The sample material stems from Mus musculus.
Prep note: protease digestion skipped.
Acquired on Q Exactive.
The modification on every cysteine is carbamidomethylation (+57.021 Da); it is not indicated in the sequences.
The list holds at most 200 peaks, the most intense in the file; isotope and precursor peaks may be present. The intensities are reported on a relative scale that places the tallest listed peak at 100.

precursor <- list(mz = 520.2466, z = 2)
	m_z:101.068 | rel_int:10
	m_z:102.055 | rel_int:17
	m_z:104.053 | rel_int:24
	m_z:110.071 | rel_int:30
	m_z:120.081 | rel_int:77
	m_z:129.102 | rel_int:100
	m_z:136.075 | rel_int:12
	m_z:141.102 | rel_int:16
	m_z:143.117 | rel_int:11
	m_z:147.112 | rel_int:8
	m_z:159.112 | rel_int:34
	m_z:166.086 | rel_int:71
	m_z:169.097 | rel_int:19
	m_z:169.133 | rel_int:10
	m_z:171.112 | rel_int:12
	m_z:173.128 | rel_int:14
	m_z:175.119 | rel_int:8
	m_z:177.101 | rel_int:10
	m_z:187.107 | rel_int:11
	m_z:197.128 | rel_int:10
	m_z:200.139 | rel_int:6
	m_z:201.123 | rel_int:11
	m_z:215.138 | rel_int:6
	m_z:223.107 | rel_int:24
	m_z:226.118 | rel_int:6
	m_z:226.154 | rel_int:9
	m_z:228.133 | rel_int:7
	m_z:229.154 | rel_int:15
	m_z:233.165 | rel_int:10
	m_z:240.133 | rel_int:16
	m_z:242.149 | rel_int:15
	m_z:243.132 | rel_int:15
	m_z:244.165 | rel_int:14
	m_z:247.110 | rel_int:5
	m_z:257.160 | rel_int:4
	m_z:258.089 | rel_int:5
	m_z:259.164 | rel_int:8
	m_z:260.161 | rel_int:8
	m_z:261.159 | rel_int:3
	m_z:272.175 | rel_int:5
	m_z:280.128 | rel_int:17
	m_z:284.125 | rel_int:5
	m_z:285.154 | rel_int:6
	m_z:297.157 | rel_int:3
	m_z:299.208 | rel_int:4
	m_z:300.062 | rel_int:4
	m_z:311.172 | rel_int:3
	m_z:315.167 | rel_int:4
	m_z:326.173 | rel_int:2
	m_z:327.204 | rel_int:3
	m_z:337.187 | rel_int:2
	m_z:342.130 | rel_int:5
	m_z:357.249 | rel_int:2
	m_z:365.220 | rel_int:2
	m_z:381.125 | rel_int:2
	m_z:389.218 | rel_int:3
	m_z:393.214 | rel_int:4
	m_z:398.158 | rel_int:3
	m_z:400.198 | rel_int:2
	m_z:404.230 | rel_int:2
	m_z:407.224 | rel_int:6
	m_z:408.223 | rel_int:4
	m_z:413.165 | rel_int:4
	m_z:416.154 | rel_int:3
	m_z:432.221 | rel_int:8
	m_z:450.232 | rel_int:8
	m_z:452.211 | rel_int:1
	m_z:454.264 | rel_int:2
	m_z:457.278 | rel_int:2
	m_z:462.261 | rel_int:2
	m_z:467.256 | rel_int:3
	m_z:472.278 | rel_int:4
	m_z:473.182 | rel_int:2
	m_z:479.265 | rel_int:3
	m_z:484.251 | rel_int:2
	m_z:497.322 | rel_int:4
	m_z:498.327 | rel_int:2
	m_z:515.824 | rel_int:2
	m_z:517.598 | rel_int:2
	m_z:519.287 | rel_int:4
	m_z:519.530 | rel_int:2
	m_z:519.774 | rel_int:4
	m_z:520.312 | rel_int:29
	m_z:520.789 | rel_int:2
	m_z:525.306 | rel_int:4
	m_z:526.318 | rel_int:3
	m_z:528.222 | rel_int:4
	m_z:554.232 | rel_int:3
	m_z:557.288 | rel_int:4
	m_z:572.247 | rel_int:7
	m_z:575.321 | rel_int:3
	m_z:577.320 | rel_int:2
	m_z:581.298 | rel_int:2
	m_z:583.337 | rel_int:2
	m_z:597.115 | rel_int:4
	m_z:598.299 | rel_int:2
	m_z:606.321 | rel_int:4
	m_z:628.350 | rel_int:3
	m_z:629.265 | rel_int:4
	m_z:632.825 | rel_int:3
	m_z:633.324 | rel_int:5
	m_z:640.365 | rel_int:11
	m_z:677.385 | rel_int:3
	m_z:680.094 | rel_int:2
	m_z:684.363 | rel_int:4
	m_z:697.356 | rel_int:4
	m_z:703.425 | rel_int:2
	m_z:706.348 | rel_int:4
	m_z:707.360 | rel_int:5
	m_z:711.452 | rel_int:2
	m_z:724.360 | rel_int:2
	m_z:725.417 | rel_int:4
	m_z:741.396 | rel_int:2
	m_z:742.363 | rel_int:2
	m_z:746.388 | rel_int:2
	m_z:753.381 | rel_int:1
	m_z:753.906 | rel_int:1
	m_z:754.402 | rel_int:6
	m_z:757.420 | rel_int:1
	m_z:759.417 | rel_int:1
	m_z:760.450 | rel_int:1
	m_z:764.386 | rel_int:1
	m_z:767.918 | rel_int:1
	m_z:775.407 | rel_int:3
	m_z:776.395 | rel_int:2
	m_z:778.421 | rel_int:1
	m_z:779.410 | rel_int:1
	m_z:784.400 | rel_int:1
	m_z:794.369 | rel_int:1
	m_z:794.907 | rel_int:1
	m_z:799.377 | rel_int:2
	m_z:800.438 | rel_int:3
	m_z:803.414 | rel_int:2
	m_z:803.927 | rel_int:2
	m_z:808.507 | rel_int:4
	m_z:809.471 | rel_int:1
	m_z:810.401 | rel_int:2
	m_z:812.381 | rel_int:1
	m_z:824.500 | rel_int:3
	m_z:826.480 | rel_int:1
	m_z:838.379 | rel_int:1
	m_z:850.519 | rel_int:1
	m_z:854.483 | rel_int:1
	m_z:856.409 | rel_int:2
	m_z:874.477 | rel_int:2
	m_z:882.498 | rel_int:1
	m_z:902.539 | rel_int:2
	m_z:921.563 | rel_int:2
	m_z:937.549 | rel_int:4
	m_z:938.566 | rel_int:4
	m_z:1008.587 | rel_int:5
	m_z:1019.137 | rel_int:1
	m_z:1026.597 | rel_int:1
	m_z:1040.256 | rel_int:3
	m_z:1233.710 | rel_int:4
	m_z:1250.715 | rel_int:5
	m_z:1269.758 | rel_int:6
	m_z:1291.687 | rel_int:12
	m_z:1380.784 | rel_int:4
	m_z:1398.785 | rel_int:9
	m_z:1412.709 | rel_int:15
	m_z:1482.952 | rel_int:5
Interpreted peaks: y1 +F (166.09) | y2 +G (223.11) | y3 +G (280.13) | y4 +L (393.21) | y5 +G (450.23) | y7 +GV (606.32) | y9 +GT (764.39) | b3-H2O (258.09) | b5-H2O (416.15) | b6-H2O (473.18) | b7-H2O (572.25) | b8-H2O (629.27) | b10-H2O (799.38) | int(GLG) (228.13) | int(GLGG) (285.15) | int(GTGV) (315.17) | int(GVGL) (327.20) | imm(M) (104.05) | imm(F) (120.08)
Hits:
1) GSMGTGVGLGGF (very strong)
Elemental formula: C44H70N12O15S
Mass error: -1.7 ppm
Cleavages seen: 7 of 11
Source protein: Keratin, type II cytoskeletal 8 (Krt8, P11679)
Position in protein: 50-61
Protein's organism: Mus musculus
Measured neutral mass: 1038.479 Da